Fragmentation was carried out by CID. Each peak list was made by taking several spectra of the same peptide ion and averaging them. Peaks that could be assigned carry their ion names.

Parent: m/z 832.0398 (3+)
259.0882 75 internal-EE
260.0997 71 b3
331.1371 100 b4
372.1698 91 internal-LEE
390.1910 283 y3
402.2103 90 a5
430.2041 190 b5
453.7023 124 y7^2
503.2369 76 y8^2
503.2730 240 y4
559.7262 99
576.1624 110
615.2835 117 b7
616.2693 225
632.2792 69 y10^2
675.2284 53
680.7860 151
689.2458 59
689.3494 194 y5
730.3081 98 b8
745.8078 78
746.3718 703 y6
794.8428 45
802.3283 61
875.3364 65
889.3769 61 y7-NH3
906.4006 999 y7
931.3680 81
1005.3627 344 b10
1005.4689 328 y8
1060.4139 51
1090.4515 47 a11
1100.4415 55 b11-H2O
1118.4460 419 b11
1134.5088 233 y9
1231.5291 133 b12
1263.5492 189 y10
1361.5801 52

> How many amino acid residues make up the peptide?
It contains 22 residues.

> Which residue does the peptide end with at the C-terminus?
K = lysine.

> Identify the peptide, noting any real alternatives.
MGAAVGQDC(+57.02)DLLEEVC(+57.02)GWINEK
Probability: 99%

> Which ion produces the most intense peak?
The signal at m/z 906.4006 corresponds to y7, namely the last 7 residues (CGWINEK), charge 1+.

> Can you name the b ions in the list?
b3, b4, b5, b7, b8, b10, b11 and b12.

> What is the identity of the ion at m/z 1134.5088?
The peak at m/z 1134.5088 is assigned to y9, which represents the last 9 residues (EVCGWINEK), charge 1+.

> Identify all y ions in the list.
y3, y4, y5, y6, y7, y8, y9 and y10.